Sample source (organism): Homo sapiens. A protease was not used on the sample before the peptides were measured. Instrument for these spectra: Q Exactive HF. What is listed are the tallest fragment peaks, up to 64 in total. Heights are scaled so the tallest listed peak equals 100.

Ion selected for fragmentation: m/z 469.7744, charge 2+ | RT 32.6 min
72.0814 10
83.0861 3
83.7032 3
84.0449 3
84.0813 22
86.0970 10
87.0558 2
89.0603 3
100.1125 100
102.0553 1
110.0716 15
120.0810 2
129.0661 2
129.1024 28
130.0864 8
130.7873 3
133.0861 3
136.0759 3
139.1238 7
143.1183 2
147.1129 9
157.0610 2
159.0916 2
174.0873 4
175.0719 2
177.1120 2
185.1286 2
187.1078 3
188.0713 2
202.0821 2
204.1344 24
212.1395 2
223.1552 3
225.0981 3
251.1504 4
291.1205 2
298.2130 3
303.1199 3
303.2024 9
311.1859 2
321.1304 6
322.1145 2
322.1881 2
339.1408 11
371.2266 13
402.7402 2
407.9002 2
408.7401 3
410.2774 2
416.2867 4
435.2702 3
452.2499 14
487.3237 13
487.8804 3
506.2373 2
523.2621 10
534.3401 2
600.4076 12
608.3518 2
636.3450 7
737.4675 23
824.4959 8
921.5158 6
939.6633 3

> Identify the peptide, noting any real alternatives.
NSHIALVGK
Confidence: very high

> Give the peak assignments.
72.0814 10 immonium V
83.0861 3 unknown
83.7032 3 unknown
84.0449 3 unknown
84.0813 22 immonium K-NH3
86.0970 10 immonium L/I
87.0558 2 a1
89.0603 3 unknown
100.1125 100 unknown
102.0553 1 unknown
110.0716 15 immonium H
120.0810 2 unknown
129.0661 2 unknown
129.1024 28 y1-H2O
130.0864 8 y1-NH3
130.7873 3 unknown
133.0861 3 unknown
136.0759 3 unknown
139.1238 7 unknown
143.1183 2 unknown
147.1129 9 y1
157.0610 2 unknown
159.0916 2 unknown
174.0873 4 a2
175.0719 2 unknown
177.1120 2 unknown
185.1286 2 IA internal
187.1078 3 y2-NH3
188.0713 2 unknown
202.0821 2 b2
204.1344 24 y2
212.1395 2 unknown
223.1552 3 HI-CO internal
225.0981 3 SH internal
251.1504 4 HI internal
291.1205 2 unknown
298.2130 3 IAL internal
303.1199 3 unknown
303.2024 9 y3
311.1859 2 unknown
321.1304 6 b3-H2O
322.1145 2 b3-NH3
322.1881 2 HIA internal
339.1408 11 b3
371.2266 13 unknown
402.7402 2 unknown
407.9002 2 unknown
408.7401 3 unknown
410.2774 2 unknown
416.2867 4 y4
435.2702 3 HIAL internal
452.2499 14 unknown
487.3237 13 y5
487.8804 3 unknown
506.2373 2 b5-NH3
523.2621 10 b5
534.3401 2 unknown
600.4076 12 y6
608.3518 2 a6
636.3450 7 b6
737.4675 23 y7
824.4959 8 y8
921.5158 6 unknown
939.6633 3 unknown

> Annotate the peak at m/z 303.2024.
m/z 303.2024 is labelled y3, which refers to the last 3 residues (VGK), charge 1+.

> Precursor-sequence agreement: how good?
The deviation from the calculated m/z of 469.7745 is -0.3 ppm.